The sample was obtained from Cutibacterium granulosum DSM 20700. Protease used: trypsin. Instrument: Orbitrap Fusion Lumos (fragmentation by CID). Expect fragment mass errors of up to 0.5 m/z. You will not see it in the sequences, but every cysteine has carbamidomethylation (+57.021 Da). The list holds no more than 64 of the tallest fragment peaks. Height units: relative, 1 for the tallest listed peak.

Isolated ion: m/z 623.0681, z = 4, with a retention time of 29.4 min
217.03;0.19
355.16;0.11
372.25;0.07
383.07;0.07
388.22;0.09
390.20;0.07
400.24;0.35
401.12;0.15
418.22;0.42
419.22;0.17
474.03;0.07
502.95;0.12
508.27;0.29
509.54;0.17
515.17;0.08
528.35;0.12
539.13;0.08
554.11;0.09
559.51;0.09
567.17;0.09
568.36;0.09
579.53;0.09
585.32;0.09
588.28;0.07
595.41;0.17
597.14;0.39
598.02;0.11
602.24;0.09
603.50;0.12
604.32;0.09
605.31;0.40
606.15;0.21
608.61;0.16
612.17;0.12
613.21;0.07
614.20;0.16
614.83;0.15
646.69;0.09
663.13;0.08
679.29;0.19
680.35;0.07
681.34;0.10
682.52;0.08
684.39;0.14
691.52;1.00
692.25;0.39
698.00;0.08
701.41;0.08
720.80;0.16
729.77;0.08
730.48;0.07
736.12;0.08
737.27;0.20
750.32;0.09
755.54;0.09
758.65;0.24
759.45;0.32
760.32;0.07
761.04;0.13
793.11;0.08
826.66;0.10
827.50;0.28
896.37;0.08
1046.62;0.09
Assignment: TDSNPSVASGDAIRPAVVAPGHGTGR
How sure: fairly high
Mods: none
Chemical formula: C103H169N35O37
Theoretical neutral mass: 2488.2419 Da
Precursor mass error: +0.6 ppm
Bond coverage: 8 of 25
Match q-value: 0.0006
Neutral mass: 2488.243 Da
Order taken from the database: T1-D2, S3-N4, A8-I13, R14-A19, P20-H22, G23-R26
Peaks accounted for: b2 217.03, y4-H2O 372.25, y4 390.20, b4-H2O 400.24, b4 418.22, b4 M+1 419.22, b5 515.17, y19 3+ 597.14, b6 602.24, b13 2+ 608.61, y7 681.34, y22 3+ 691.52, b7 701.41, y15 2+ or y23 3+ 729.77, y24 3+ 758.65